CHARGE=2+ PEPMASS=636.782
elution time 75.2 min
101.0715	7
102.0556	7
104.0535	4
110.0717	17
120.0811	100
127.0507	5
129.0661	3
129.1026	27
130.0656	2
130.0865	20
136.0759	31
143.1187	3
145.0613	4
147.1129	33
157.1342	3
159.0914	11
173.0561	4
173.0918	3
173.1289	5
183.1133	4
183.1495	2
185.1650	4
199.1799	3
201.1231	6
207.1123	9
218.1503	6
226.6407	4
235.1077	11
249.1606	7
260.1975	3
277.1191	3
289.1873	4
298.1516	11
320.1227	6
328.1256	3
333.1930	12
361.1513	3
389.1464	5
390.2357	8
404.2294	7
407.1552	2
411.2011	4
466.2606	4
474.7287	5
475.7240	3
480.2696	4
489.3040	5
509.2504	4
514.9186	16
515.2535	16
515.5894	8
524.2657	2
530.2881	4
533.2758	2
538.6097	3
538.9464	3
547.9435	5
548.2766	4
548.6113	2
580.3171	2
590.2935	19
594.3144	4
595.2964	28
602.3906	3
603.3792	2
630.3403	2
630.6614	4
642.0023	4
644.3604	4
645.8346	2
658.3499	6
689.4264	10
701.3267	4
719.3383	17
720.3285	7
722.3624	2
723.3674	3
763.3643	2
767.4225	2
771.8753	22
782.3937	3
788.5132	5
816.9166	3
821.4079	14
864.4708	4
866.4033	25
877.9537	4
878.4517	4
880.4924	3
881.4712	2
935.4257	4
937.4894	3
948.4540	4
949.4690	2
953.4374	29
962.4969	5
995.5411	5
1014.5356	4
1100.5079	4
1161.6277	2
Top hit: GDFSFEGEAWK (prob. 0.99)
Formula: C59H77N13O19
Matched intensity: 46%
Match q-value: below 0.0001
Protein: Ribosomal protein S6 kinase alpha-5 (Rps6ka5, Q8C050)
Residues: 708-718
Species: Mus musculus
Neutral mass: 1271.549 Da
Fragment matches:
ion	m/z
immonium E	102.0556
immonium F	120.0811
y1-18	129.1026
y1-17	130.0865
a2	145.0613
y1	147.1129
immonium W	159.0914
b2	173.0561
int(FS-28)	207.1123
int(FS)	235.1077
int(FE)	277.1191
b3	320.1227
y2	333.1930
b4-18	389.1464
y3	404.2294
b4	407.1552
y4	533.2758
y5	590.2935
y6-18	701.3267
y6	719.3383
y7	866.4033
y8-18	935.4257
y8	953.4374
y9	1100.5079
Likely also present: VRSHDPEEAIRHDVIVSIVTAAK (4+, m/z 636.35): y2 218.1503, y3 289.1873, y4 390.2357, b4 480.2696, y5 489.3040, b5 595.2964, y6 602.3906

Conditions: The sample was obtained from Mus musculus. Sample conditions: strain: C57BL/10J; extract: SDS lysate, MED FASP LysC and trypsin digest. Digestion: trypsin. Note that the data were acquired on Q Exactive HF with HCD fragmentation.